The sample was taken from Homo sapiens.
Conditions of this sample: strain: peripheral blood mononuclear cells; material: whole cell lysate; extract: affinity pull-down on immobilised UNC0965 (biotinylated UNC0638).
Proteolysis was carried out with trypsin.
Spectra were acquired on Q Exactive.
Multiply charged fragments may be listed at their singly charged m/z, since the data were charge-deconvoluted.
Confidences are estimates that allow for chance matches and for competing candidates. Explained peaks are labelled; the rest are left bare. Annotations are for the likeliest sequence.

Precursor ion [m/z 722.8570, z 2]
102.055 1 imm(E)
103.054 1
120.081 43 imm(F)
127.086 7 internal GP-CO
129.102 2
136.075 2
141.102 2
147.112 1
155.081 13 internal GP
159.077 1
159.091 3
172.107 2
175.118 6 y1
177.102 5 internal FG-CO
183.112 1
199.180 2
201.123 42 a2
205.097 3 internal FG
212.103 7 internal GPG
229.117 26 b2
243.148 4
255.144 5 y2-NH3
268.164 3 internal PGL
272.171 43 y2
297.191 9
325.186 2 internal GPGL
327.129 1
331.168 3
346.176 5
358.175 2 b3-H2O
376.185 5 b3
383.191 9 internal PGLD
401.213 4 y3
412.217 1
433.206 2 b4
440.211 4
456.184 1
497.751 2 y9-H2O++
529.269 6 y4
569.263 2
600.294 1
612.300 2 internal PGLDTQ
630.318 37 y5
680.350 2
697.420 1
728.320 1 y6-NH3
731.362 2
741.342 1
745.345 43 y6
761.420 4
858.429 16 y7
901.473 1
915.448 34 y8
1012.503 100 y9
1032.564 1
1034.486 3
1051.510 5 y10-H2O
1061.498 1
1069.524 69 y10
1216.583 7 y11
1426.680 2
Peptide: DLFGPGLDTQEPR
Confidence in the match: 0.99
Molecular formula: C63H97N17O22
Calculated monoisotopic mass: 1443.6994 Da
Precursor mass error: +0.0 ppm
Bonds covered: 11 of 12
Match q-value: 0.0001
Protein: NACHT, LRR and PYD domains-containing protein 1 (NLRP1, Q9C000)
Species: Homo sapiens
Observed mass: 1443.699 Da
Stretches of unproven order: D1-L2